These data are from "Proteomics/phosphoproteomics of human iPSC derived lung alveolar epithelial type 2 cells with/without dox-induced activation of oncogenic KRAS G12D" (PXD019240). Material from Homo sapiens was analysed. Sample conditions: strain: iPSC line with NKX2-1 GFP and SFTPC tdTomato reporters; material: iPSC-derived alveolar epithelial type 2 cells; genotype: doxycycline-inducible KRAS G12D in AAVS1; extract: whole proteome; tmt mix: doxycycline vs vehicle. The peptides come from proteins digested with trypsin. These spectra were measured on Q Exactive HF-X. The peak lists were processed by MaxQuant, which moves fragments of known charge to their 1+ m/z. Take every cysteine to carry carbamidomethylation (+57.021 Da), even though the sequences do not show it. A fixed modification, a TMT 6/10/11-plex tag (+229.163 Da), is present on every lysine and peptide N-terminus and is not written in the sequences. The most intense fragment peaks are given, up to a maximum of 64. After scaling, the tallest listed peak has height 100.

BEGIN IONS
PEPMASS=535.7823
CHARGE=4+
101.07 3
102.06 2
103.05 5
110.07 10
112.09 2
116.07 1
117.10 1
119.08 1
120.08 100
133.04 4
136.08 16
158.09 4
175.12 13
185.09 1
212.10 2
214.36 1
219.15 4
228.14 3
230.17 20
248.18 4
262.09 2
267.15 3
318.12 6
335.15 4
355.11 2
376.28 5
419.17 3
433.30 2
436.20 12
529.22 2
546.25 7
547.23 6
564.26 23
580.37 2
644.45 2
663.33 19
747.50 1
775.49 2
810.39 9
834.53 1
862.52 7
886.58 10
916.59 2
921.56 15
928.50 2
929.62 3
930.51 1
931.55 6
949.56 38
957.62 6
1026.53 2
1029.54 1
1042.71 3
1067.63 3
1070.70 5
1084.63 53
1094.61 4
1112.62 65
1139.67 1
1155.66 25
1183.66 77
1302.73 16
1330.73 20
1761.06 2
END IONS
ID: GKMSSYAFFVQTCR
Assignment confidence: confident, 99%
Other possibilities: n/a
PTMs: only the fixed ones
Chemical formula: C90[13C]8H152N22[15N]2O25S2
Precursor neutral mass: 2139.100 Da
Order taken from the database: G1-K2
Fragment annotation: 101.07: imm Q; 112.09: imm R-NH3; 120.08: imm F; 133.04: imm C(cam); 136.08: imm Y; 158.09: y1-NH3; 175.12: y1; 228.14: internal VQ; 230.17: cleaved tag; 262.09: internal TC; 318.12: y2-NH3; 335.15: y2; 419.17: y3-NH3; 436.20: y3; 546.25: y4-H2O; 547.23: y4-NH3; 564.26: y4; 644.45: b2; 663.33: y5; 747.50: a3; 775.49: b3; 810.39: y6; 834.53: a4; 862.52: b4; 921.56: a5; 931.55: b5-H2O; 949.56: b5; 1084.63: a6; 1094.61: b6-H2O; 1112.62: b6; 1155.66: a7; 1183.66: b7; 1302.73: a8; 1330.73: b8